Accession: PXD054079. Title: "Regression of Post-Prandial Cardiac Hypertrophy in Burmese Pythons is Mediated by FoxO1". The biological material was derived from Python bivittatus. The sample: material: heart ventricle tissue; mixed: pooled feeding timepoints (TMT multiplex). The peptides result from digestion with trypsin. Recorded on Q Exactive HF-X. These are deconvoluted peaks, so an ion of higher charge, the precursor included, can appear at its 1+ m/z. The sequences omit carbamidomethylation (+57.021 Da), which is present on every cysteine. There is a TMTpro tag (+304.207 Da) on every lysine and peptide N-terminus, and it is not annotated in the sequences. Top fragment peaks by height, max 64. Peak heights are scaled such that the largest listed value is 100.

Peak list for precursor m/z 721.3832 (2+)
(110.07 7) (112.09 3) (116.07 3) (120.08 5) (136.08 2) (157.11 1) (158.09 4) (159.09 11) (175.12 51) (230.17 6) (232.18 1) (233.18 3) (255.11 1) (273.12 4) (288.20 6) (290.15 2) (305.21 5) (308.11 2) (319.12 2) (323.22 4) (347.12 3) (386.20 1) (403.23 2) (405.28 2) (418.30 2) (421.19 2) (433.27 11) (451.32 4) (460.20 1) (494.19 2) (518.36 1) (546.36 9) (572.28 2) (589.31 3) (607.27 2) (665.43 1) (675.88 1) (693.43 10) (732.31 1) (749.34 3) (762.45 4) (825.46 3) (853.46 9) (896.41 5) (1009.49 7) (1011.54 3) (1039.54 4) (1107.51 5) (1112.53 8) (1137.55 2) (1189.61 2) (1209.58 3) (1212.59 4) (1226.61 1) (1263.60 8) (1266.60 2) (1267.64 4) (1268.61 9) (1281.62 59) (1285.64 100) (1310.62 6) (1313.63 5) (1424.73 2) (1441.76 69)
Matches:
#1 QLFCWLDR 80%
#2 QLFCWIDR 15%
Peak assignments under the best match: precursor (1441.76) | y1 (175.12) | imm W (159.09) | b1 (433.27) | b3 (693.43) | b4 (853.46) | b2 (546.36) | y7 (1009.49) | imm F (120.08) | intact tag (305.21) | y6 (896.41) | b5 (1039.54) | y1-NH3 (158.09) | b7 (1267.64) | y2-NH3 (273.12) | y5 (749.34) | y4 (589.31) | a4 (825.46) | imm R-NH3 (112.09) | a5 (1011.54) | int(LFC) (421.19) | a1 (405.28) | y2 (290.15) | y3 (403.23) | int(LFCW) (607.27) | int(FCW) (494.19) | y4-NH3 (572.28) | a3 (665.43) | y1-H2O (157.11) | y3-NH3 (386.20) | int(CWL) (460.20) | y5-NH3 (732.31) | a2 (518.36)